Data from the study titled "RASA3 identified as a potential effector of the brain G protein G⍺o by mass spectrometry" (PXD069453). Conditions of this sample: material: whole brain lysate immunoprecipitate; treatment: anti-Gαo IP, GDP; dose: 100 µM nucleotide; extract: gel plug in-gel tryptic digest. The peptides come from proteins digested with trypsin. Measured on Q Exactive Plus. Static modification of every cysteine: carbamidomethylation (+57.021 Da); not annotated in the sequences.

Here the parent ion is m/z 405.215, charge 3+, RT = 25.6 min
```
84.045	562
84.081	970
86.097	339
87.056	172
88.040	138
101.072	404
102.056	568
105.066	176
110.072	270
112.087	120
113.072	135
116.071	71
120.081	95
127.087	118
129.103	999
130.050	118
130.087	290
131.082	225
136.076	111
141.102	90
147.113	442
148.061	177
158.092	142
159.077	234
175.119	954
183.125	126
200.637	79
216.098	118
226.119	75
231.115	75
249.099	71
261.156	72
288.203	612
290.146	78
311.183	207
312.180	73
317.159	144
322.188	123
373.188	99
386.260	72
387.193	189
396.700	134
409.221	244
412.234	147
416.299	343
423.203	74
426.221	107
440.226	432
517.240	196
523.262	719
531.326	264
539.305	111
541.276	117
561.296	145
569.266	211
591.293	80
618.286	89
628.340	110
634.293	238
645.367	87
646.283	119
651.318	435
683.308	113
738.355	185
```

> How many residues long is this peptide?
9 amino acid residues.

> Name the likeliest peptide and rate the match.
[Delta:H(2)C(2)]-RQEENDKLR
Est. probability: 90%

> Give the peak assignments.
84.081 is K-17 immonium, 175.119 is y1, 288.203 is y2, 102.056 is E immonium, 84.045 is E-18 immonium, 440.226 is b3, 101.072 is Q immonium, 416.299 is y3, 86.097 is L/I immonium, 531.326 is y4, 569.266 is b4, 311.183 is b2, 87.056 is N immonium, 412.234 is a3, 158.092 is y1-17, 88.040 is D immonium, 183.125 is b1, 112.087 is R-17 immonium, 541.276 is a4, 683.308 is b5, 628.340 is y5-17, 645.367 is y5, 423.203 is b3-17